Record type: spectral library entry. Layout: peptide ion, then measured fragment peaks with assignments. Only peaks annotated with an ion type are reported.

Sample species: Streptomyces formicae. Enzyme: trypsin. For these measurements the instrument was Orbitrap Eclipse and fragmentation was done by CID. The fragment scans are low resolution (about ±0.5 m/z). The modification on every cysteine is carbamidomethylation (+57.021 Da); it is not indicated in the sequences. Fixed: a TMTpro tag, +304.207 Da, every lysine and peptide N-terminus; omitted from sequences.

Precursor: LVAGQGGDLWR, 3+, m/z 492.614
	175.09; 4 "y1"
	323.83; 8 "y5^2"
	352.17; 4 "y6^2"
	361.18; 15 "y2"
	387.17; 27 "b5^2"
	415.70; 82 "b6^2"
	416.19; 31 "y7^2"
	418.36; 8 "b1"
	444.23; 18 "b7^2"
	474.32; 12 "y3"
	480.33; 19 "y9^2"
	486.75; 70 "p-18^3"
	501.78; 4 "b8^2"
	517.39; 54 "b2"
	518.34; 6 "b2 M+1"
	558.36; 21 "b9^2"
	588.43; 62 "b3"
	645.39; 17 "b4"
	646.32; 47 "y5"
	651.53; 17 "b10^2"
	703.37; 100 "y6"
	704.34; 26 "y6 M+1"
	773.50; 6 "b5"
	871.44; 3 "y8-17"
Assignment confidence: 99%

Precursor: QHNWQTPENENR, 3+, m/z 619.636
	289.15; 10 "y2"
	342.65; 58 "b3^2"
	379.68; 11 "y6^2"
	433.21; 15 "b1"
	435.74; 51 "b4^2"
	499.74; 54 "b5^2"
	532.34; 14 "y4"
	541.23; 45 "b6-18^2"
	550.20; 65 "b6^2"
	570.34; 49 "b2"
	587.26; 16 "y9^2"
	598.90; 23 "b7^2"
	663.24; 9 "b8^2"
	684.30; 15 "b3"
	758.31; 100 "y6"
	759.32; 31 "y6 M+1"
	775.90; 8 "b10-18^2"
	784.81; 13 "b10^2"
	852.42; 8 "b4-18"
	859.32; 50 "y7"
	860.36; 13 "y7 M+1"
	987.47; 41 "y8"
	988.56; 8 "y8 M+1"
	1173.49; 12 "y9"
Assignment confidence: 99%

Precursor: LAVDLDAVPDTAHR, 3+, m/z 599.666
	348.64; 28 "y6^2"
	408.77; 15 "b5^2"
	466.22; 35 "y4-18 or b6^2"
	484.25; 6 "y4"
	489.34; 3 "b2"
	501.80; 48 "b7^2"
	551.31; 14 "b8^2"
	588.39; 17 "b3"
	590.91; 12 "b9-18^2"
	605.39; 4 "y11^2"
	696.37; 100 "y6"
	697.34; 24 "y6 M+1"
	703.42; 20 "b4"
	704.44; 4 "b4 M+1"
	795.39; 5 "y7"
	816.57; 3 "b5"
	849.44; 16 "y8-17"
	850.42; 8 "y8-17 M+1"
	866.41; 3 "y8"
	931.55; 9 "b6"
	932.51; 4 "b6 M+1"
	1002.61; 19 "b7"
	1003.57; 5 "b7 M+1"
	1101.66; 12 "b8"
	1102.62; 5 "b8 M+1"
Assignment confidence: 99%